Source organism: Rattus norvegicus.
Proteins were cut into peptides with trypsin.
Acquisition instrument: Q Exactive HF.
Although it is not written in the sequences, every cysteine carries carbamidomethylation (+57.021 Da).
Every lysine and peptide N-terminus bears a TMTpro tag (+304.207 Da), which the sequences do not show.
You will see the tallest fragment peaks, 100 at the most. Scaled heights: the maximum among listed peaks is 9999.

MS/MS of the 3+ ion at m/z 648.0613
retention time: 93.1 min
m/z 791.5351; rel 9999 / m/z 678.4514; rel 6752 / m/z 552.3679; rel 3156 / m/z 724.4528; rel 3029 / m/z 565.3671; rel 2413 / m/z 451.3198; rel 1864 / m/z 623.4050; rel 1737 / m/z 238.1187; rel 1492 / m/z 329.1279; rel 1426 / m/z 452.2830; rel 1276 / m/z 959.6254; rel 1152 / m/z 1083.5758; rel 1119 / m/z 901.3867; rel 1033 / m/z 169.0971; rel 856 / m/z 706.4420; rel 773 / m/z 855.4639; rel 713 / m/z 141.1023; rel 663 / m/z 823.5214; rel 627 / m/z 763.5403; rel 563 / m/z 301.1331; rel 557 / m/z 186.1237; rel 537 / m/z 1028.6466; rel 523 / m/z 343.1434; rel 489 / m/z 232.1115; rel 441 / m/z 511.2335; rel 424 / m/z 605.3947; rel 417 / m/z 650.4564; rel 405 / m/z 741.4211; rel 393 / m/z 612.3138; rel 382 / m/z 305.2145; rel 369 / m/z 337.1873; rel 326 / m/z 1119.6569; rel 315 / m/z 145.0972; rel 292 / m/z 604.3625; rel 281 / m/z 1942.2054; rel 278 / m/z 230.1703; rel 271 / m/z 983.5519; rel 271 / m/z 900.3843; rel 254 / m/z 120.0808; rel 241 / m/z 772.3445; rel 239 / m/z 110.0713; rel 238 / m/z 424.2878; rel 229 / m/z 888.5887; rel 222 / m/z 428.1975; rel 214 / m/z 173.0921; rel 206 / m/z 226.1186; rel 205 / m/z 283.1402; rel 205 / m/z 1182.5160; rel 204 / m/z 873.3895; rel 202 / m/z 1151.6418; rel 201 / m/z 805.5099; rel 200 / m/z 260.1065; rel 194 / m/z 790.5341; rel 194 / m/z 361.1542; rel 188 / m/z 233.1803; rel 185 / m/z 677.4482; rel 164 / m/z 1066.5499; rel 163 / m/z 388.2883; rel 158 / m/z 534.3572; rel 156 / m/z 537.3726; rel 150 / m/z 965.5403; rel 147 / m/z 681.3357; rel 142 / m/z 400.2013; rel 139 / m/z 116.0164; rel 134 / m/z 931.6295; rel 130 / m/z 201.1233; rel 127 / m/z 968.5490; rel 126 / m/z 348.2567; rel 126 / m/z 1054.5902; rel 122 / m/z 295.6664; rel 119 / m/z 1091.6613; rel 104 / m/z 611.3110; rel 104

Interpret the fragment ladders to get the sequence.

The precursor at m/z 648.0613, charge 3+, has a neutral mass of 1941.162 Da.

The y ions, taken from the C-terminus, build up from water plus a proton (19.018):
y1 451.3198: +432.3020 = K(+304.21)
y2 552.3679: +101.0481 = T
y3 623.4050: +71.0371 = A
y4 724.4528: +101.0478 = T
y5 823.5214: +99.0686 = V
y6 983.5519: +160.0305 = C(+57.02)
y7 1054.5902: +71.0383 = A
y8 1151.6418: +97.0516 = P
MH+ minus the last y ion: 790.53 = an open gap

From a start of one proton (1.007), the b ions read from the N-terminal end:
b1 452.2830: +451.2757 = F with the terminal +304.21
b2 565.3671: +113.0841 = L/I
b3 678.4514: +113.0843 = L/I
b4 791.5351: +113.0837 = L/I
b5 888.5887: +97.0536 = P
b6 959.6254: +71.0367 = A
b7 1119.6569: +160.0315 = C(+57.02)

Assigned peptide FLLLPACVTATK, theoretical mass 1941.162 Da. Note that the steps do not separate L from I.

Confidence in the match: 99%
Explained peaks:
120.0808  Imm-F
141.1023  int(PA-CO)
145.0972  int(TA-CO)
169.0971  int(PA)
173.0921  int(TA)
201.1233  int(VT)
232.1115  int(CV-CO)
260.1065  int(CV)
305.2145  tag ion
329.1279  int(PAC)
343.1434  int(CVT-H2O)
361.1542  int(CVT)
424.2878  a1
428.1975  int(PACV)
451.3198  y1
452.2830  b1
534.3572  y2-H2O
537.3726  a2
552.3679  y2
565.3671  b2
605.3947  y3-H2O
623.4050  y3
650.4564  a3
678.4514  b3
706.4420  y4-H2O
724.4528  y4
763.5403  a4
791.5351  b4
805.5099  y5-H2O
823.5214  y5
888.5887  b5
931.6295  a6
959.6254  b6
965.5403  y6-H2O
983.5519  y6
1054.5902  y7
1091.6613  a7
1119.6569  b7
1151.6418  y8